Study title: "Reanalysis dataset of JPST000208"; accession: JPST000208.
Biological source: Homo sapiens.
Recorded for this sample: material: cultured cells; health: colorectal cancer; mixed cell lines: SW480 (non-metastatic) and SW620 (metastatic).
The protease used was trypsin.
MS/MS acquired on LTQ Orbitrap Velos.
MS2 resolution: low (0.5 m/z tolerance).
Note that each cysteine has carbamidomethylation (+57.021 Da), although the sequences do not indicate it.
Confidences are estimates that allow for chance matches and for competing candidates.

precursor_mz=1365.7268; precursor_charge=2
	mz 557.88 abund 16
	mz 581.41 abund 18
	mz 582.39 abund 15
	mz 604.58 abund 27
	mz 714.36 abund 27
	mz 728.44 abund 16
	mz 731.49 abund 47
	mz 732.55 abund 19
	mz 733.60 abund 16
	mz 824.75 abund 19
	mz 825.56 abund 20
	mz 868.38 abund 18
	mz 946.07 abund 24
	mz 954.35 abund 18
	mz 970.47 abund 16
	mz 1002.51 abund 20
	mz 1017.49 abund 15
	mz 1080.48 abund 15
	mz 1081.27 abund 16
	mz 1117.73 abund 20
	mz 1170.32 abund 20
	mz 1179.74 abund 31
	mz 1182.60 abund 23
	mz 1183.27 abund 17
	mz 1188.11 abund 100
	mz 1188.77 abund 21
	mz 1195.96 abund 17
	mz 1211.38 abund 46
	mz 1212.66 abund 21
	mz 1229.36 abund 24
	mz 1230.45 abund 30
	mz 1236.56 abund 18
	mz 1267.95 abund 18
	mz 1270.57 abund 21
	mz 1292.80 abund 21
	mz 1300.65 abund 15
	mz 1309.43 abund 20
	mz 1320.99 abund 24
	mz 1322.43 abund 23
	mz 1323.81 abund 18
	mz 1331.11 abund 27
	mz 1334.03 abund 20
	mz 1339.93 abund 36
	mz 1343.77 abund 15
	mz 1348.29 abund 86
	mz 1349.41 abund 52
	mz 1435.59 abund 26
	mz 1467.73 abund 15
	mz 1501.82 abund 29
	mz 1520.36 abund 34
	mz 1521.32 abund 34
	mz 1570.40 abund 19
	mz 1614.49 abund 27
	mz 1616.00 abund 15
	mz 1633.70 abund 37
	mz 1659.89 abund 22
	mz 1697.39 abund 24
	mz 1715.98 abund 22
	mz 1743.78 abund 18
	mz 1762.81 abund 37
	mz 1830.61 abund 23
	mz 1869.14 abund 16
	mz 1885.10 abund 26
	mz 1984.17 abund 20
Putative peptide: IKDKNELKEICELTGIDQSVLER [strong, 90%]
Modified residues: only the fixed ones; Molecular formula: C116H200N32O41S; Intensity explained: 26%; Backbone bonds with an ion: 8 of 22; Protein: Unconventional myosin-Ib (MYO1B, O43795); Position in protein: 300-322; Order not shown by the fragments: K2-D3, K4-E6, L7-I10, C11-E12, T14-I16, Q18-R23
Fragment ions: 731.49 (y(6)); 1117.73 (y(10)); 1230.45 (y(11) +L); 1188.11 (y(20)^2); 1309.43 (y(22)^2 +KD); 728.44 (b(6)); 1211.38 (b(10)); 1885.10 (b(16)); 714.36 (y(6)-17); 1212.66 (y(11)-18); 581.41 (b(5)-18); 1080.48 (b(9)-18); 1743.78 (y(15)-18 or a(15)); 732.55 (y(6) M+1)